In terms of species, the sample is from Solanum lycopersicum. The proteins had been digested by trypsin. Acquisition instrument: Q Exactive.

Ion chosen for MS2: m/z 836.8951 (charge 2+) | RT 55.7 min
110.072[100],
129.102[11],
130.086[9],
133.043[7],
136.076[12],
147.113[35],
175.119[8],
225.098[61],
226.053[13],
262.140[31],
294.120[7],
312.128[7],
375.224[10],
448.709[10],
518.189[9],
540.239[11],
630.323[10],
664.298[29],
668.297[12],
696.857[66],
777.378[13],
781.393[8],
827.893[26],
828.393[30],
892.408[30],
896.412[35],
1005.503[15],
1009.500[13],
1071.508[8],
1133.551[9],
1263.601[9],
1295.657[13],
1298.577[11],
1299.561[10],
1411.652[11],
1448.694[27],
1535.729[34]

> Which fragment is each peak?
y1 +K at 147.113 | y2 +D at 262.140 | y3 +I at 375.224 | y5 +C(cam)E at 664.298 | y6 +I at 777.378 | y7 +D at 892.408 | y9 +QI at 1133.551 | y12 +SVE at 1448.694 | y13 +S at 1535.729 | b2 +HS at 225.098 | b3 +S at 312.128 | b5 +VE at 540.239 | b6 +Q at 668.297 | b8 +ID at 896.412 | b8^2+ at 448.709 | b9 +I at 1009.500 | b11 +C(cam)E at 1298.577 | b12 +I at 1411.652 | y1-18 at 129.102 | y1-17 at 130.086 | b3-18 at 294.120 | prec-18^2+ at 827.893 | internal-DIC(cam)E at 518.189 | immonium H at 110.072 | immonium C(cam) at 133.043 | prec-18^2+ iso1 at 828.393

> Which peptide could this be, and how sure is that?
HSSVEQIDIC(cam)EIDK (firm, 99%)

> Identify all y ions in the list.
y1, y2, y3, y5, y6, y7, y9, y12 and y13.

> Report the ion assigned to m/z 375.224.
Ion: y3. m/z: 375.224. Corresponds to the last 3 residues (IDK), charge 1+.

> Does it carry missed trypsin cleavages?
Zero.